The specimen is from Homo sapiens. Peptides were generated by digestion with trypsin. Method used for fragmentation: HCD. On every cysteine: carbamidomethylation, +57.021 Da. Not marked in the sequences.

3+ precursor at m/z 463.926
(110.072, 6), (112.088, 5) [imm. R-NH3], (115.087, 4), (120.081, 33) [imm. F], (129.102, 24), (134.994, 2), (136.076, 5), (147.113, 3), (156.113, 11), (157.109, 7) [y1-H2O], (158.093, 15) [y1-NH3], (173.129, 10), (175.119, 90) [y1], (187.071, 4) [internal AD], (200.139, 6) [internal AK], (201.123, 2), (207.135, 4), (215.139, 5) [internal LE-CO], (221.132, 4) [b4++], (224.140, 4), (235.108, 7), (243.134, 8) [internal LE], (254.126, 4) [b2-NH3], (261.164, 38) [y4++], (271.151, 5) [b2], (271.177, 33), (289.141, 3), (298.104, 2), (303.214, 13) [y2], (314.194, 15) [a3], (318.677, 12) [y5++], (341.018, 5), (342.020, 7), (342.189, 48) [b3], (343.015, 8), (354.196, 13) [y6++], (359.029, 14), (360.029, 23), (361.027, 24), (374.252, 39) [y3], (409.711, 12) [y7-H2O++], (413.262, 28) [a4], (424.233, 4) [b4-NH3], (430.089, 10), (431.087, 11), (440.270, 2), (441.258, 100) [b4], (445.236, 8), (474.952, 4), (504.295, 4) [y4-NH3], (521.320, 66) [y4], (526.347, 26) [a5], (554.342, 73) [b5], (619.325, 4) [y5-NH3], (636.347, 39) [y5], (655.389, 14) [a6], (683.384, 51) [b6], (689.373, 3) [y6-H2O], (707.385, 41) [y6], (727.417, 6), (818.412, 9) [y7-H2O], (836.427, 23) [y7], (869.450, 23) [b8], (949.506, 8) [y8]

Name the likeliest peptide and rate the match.
RNAVLEADFAKR (confident)

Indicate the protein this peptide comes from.
Proteasome subunit beta type-7 (PSMB7, Q99436), residues 21 to 32.

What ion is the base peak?
You are looking at b4 at m/z 441.258, which corresponds to the first 4 residues (RNAV), charge 1+.

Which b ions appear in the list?
b2, b3, b4, b5, b6 and b8.

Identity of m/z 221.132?
Ion: b4++. m/z: 221.132. Corresponds to the first 4 residues (RNAV), charge 2+.